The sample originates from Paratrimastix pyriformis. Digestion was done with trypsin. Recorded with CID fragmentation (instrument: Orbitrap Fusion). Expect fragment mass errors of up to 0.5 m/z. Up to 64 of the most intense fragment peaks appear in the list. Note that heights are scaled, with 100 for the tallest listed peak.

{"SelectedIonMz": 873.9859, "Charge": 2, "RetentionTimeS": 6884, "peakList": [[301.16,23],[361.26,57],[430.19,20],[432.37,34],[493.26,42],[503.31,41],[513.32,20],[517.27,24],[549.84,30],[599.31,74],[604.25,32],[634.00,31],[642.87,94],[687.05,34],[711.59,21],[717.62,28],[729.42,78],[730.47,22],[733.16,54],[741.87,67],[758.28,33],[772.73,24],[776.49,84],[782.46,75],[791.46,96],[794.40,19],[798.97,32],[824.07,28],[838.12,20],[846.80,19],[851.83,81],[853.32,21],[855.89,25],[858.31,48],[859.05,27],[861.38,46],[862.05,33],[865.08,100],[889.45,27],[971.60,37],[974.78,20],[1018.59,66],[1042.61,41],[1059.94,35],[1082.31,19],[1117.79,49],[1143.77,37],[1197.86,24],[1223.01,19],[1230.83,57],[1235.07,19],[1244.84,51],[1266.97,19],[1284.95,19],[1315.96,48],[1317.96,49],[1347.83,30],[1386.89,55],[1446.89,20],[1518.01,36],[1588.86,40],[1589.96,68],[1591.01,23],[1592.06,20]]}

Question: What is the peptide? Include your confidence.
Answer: (tmt)-MAATTALEVISPTGR
Certainty: very strong, 99%
Could also be: none in contention

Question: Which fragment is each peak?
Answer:
361.26 → b1+
430.19 → y4+
432.37 → b2+
503.31 → b3+
517.27 → y5+
604.25 → b4+
711.59 → y7-H2O+
729.42 → y7+
730.47 → y7+ 13C
776.49 → b6+
858.31 → y8+
865.08 → p-H2O++
889.45 → b7+
971.60 → y9+
1018.59 → b8+
1042.61 → y10+
1117.79 → b9+
1143.77 → y11+
1230.83 → b10+
1244.84 → y12+
1315.96 → y13+
1317.96 → b11+
1386.89 → y14+

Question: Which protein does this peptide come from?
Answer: Hydrogenase maturase HydE (PAPYR_4383, M4QSW6), residues 353 to 367.

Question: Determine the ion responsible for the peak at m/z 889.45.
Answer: At m/z 889.45: b7+, corresponding to the first 7 residues (MAATTAL), charge 1+.

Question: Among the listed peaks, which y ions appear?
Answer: y4, y5, y7, y8, y9, y10, y11, y12, y13 and y14.